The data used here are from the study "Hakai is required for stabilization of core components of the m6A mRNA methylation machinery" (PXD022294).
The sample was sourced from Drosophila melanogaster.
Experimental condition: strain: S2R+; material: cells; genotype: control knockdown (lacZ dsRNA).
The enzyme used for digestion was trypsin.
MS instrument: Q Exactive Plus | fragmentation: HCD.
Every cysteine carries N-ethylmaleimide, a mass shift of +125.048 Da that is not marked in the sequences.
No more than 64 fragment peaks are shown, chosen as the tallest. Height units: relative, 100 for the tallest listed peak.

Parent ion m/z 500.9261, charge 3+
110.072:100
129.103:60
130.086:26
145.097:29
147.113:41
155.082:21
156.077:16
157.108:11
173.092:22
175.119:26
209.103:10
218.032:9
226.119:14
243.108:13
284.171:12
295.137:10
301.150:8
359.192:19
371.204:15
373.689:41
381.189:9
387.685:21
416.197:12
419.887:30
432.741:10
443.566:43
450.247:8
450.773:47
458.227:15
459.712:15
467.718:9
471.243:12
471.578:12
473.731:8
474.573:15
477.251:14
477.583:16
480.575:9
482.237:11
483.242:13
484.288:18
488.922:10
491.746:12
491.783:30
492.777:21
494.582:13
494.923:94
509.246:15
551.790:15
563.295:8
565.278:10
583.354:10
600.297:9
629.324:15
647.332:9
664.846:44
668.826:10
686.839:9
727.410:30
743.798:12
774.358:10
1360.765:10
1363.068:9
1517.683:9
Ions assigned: 147.11 y_1, 284.17 y_2, 371.20 y_3, 484.29 y_4, 583.35 y_5, 727.41 y_7, 432.74 y_8^2+, 629.32 y_11^2+, 419.89 y_11^3+, 664.85 y_12^2+, 443.57 y_12^3+, 477.25 y_13^3+, 173.09 b_2, 381.19 b_4, 509.25 b_5, 774.36 b_7, 387.69 b_7^2+, 416.20 b_8^2+, 459.71 b_9^2+, 129.10 y_1-H2O, 130.09 y_1-NH3, 551.79 y_10-H2O^2+, 155.08 b_2-H2O, 226.12 b_3-H2O, 600.30 b_12-H2O^2+, 668.83 b_13-H2O^2+, 145.10 a_2, 494.92 precursor-H2O^3+, 209.10 internal AH, 110.07 imm(H), 477.58 y_13^3+ 13C
Proposed sequence: ATAHQQHGSVISHK (0.99)
Theoretical neutral mass: 1499.7593 Da; Bond coverage: 13 of 13; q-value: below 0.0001; Measured neutral mass: 1499.756 Da; Residues the ladder does not order: none